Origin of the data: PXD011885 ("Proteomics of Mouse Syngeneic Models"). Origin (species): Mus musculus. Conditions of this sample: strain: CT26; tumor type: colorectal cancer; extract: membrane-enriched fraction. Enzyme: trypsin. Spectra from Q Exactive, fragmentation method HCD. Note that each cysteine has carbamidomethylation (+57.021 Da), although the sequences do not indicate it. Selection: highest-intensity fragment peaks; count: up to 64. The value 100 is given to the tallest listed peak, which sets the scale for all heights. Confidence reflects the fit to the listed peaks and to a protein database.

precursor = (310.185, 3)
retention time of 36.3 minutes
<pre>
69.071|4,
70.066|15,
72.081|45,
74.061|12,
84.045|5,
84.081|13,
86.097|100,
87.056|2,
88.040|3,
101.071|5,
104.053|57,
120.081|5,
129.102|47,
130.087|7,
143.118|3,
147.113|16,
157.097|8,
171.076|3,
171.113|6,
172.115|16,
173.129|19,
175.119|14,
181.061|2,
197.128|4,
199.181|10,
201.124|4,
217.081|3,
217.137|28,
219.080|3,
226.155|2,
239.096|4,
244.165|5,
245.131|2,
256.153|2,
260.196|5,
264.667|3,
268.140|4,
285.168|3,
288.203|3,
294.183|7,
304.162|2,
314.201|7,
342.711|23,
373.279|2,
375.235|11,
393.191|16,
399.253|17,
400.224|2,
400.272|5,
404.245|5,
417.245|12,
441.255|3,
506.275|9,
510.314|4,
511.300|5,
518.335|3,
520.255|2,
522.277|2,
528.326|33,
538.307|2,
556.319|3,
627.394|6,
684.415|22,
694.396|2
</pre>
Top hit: MLGVQRPK
Assignment confidence: near certain
Could also be: n/a
Modifications: none | Molecular formula: C40H73N13O10S | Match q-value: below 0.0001 | Stretches of unproven order: Q5-R6
Matched peaks:
imm(P) 70.066
imm(V) 72.081
y1 2+ 74.061
imm(Q-NH3) 84.045
imm(K-NH3) 84.081
imm(L/I) 86.097
imm(Q) 101.071
imm(M) 104.053
y1-H2O 129.102
y1-NH3 130.087
internal LG-CO 143.118
y1 147.113
internal GV 157.097
internal LG 171.113
a2 217.137
y2-H2O 226.155
y2 244.165
b2 245.131
y4-NH3 2+ 256.153
y4 2+ 264.667
internal QR 285.168
y5 2+ 314.201
y6 2+ 342.711
y7 2+ 399.253
internal GVQR 441.255
y4-H2O 510.314
y4-NH3 511.300
y4 528.326
y5 627.394
y6 684.415